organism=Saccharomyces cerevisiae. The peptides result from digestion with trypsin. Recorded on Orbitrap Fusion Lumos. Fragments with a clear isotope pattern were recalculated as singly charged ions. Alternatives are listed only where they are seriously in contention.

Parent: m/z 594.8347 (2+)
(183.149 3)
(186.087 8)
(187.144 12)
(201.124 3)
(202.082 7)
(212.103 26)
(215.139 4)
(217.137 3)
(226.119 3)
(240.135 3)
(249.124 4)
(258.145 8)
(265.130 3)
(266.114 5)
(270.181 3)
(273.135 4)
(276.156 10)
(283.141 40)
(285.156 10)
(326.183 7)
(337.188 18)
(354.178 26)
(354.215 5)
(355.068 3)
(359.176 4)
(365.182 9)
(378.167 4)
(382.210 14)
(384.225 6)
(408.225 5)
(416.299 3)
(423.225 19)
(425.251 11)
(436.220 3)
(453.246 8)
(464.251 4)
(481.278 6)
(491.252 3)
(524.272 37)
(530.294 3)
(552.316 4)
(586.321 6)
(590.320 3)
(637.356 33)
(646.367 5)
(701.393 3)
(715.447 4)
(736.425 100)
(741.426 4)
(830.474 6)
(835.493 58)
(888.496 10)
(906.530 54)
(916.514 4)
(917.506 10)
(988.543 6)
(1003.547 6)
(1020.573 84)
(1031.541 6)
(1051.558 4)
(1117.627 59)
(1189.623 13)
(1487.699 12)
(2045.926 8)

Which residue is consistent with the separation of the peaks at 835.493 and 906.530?
The two peaks differ by 71.037; this matches alanine (A), residue mass 71.037.

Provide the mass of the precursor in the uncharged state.
The m/z less the proton mass (1.00728), all multiplied by 2, is 1187.655 Da.

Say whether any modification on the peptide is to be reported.
No, none.

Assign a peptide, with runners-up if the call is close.
APNAVVITFEK (confident)

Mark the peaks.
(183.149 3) unassigned
(186.087 8) int. NA
(187.144 12) int. IT-CO
(201.124 3) unassigned
(202.082 7) unassigned
(212.103 26) int. PN
(215.139 4) int. IT
(217.137 3) unassigned
(226.119 3) unassigned
(240.135 3) unassigned
(249.124 4) int. TF
(258.145 8) y2-H2O
(265.130 3) b3-H2O
(266.114 5) b3-NH3
(270.181 3) int. AVV
(273.135 4) unassigned
(276.156 10) y2
(283.141 40) b3
(285.156 10) int. NAV
(326.183 7) a4
(337.188 18) unassigned
(354.178 26) b4
(354.215 5) unassigned
(355.068 3) unassigned
(359.176 4) unassigned
(365.182 9) unassigned
(378.167 4) int. TFE
(382.210 14) int. PNAV
(384.225 6) int. NAVV
(408.225 5) unassigned
(416.299 3) unassigned
(423.225 19) y3
(425.251 11) a5
(436.220 3) b5-NH3
(453.246 8) b5
(464.251 4) unassigned
(481.278 6) int. PNAVV
(491.252 3) int. ITFE
(524.272 37) y4
(530.294 3) unassigned
(552.316 4) b6
(586.321 6) precursor-NH3(2+)
(590.320 3) unassigned
(637.356 33) y5
(646.367 5) unassigned
(701.393 3) unassigned
(715.447 4) unassigned
(736.425 100) y6
(741.426 4) unassigned
(830.474 6) unassigned
(835.493 58) y7
(888.496 10) unassigned
(906.530 54) y8
(916.514 4) unassigned
(917.506 10) unassigned
(988.543 6) unassigned
(1003.547 6) y9-NH3
(1020.573 84) y9
(1031.541 6) unassigned
(1051.558 4) unassigned
(1117.627 59) y10
(1189.623 13) unassigned
(1487.699 12) unassigned
(2045.926 8) unassigned

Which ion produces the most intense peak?
What appears at m/z 736.425 is y6, namely the last 6 residues (VITFEK), charge 1+.

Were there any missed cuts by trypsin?
None present.

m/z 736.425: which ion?
Ion y6 is the peak at m/z 736.425: the last 6 residues (VITFEK), charge 1+.